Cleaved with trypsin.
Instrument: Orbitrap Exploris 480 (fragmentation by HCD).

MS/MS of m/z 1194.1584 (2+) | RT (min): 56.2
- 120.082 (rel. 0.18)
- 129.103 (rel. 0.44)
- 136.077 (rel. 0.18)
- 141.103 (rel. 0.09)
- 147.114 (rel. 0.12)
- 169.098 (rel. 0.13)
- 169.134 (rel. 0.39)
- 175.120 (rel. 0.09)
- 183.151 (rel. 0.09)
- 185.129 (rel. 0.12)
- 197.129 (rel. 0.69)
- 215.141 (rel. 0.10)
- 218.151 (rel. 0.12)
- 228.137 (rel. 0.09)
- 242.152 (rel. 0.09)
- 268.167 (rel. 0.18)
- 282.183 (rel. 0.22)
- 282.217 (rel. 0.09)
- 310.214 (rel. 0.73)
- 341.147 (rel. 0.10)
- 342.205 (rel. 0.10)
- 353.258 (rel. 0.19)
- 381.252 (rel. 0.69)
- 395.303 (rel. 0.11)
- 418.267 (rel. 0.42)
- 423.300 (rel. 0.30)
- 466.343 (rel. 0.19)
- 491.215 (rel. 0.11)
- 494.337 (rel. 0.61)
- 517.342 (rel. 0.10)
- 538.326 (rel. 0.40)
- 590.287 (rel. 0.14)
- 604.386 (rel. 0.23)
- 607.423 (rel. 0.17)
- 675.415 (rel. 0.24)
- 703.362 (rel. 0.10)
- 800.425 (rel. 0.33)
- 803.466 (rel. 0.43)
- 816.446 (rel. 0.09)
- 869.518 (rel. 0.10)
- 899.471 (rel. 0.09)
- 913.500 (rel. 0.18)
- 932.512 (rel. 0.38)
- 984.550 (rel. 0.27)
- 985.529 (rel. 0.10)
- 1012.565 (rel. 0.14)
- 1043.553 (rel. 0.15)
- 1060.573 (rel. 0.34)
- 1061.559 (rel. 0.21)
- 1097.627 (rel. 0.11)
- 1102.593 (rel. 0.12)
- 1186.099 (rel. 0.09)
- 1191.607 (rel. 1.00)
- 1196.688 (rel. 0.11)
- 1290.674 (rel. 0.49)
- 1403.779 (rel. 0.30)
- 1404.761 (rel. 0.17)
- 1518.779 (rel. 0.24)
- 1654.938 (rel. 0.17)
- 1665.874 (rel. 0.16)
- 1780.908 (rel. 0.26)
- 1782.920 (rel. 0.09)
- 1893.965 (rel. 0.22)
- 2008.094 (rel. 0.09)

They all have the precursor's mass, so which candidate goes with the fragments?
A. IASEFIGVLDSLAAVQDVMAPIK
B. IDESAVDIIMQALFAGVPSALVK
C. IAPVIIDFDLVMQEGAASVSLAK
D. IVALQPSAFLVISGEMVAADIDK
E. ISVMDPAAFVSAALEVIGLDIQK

C: IAPVIIDFDLVMQEGAASVSLAK. b and y ions matched in the spectrum: 2 for A, 2 for B, 24 for C, 1 for D and 1 for E.

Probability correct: 0.99
Peak assignments: 147.114 = y1; 218.151 = y2; 418.267 = y4; 517.342 = y5; 675.415 = y7; 803.466 = y9; 932.512 = y10; 1060.573 = y11; 1191.607 = y12; 1290.674 = y13; 1403.779 = y14; 1518.779 = y15; 1665.874 = y16; 1780.908 = y17; 1893.965 = y18; 185.129 = b2; 282.183 = b3; 381.252 = b4; 494.337 = b5; 607.423 = b6; 869.518 = b8; 984.550 = b9; 1097.627 = b10; 1196.688 = b11; 129.103 = y1-18; 1043.553 = y11-17; 353.258 = a4; 466.343 = a5; 141.103 = int(AP-28); 169.098 = int(AP); 169.134 = int(PV-28); 197.129 = int(PV); 268.167 = int(APV); 310.214 = int(PVI); 342.205 = int(IID); 423.300 = int(PVII); 491.215 = int(IDFD); 538.326 = int(PVIID); 120.082 = imm. F